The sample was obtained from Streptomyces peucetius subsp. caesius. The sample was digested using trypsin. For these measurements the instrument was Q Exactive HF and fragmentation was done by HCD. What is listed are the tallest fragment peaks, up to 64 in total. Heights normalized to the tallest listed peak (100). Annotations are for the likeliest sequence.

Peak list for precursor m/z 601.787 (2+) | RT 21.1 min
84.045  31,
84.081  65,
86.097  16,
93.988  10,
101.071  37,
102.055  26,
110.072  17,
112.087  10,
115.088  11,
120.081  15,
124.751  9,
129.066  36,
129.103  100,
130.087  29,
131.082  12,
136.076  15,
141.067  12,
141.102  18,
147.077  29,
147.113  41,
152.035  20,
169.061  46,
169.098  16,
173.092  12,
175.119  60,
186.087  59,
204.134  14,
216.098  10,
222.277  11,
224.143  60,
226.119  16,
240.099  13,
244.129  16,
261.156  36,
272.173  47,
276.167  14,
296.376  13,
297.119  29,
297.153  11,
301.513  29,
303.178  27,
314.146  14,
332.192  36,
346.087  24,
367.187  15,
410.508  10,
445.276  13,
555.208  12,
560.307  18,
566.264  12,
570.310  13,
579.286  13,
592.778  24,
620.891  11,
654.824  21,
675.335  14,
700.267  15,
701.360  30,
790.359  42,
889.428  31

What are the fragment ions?
y(1) 147.113
y(2) 261.156
y(3) 332.192
y(4) 445.276
y(5) 560.307
y(6) 675.335
y(7) 790.359
y(8) 889.428
b(2) 186.087
b(3) 314.146
y(1)-H2O 129.103
y(1)-NH3 130.087
y(2)-NH3 244.129
b(2)-NH3 169.061
b(3)-NH3 297.119
precursor-H2O++ 592.778
DDD internal 346.087
Imm-Q-NH3 84.045
Imm-K-NH3 84.081
Imm-L/I 86.097
Imm-Q 101.071

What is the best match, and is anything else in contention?
GQQVDDDIANK (firm)